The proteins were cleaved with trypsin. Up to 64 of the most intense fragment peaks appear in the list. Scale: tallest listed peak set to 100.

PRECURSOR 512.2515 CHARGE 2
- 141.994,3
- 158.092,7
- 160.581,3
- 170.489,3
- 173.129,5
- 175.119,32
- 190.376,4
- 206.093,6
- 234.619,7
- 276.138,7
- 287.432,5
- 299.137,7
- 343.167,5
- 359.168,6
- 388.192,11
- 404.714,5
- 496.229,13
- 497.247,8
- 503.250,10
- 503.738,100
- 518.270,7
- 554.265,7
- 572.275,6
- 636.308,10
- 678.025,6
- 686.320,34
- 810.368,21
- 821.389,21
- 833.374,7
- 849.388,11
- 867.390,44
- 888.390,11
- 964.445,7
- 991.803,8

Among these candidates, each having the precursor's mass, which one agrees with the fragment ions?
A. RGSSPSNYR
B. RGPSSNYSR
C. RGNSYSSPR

Final answer: A, RGSSPSNYR. The counts of b and y ions that match are 8 for A, 4 for B and 4 for C.

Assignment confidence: almost certain
Fragment ions: 158.092 -> y1-NH3, 175.119 -> y1, 388.192 -> b4, 503.250 -> prec-H2O++, 503.738 -> prec-NH3++, 554.265 -> b6-H2O, 572.275 -> b6, 636.308 -> y5, 686.320 -> b7, 810.368 -> y7, 821.389 -> a8, 849.388 -> b8, 867.390 -> y8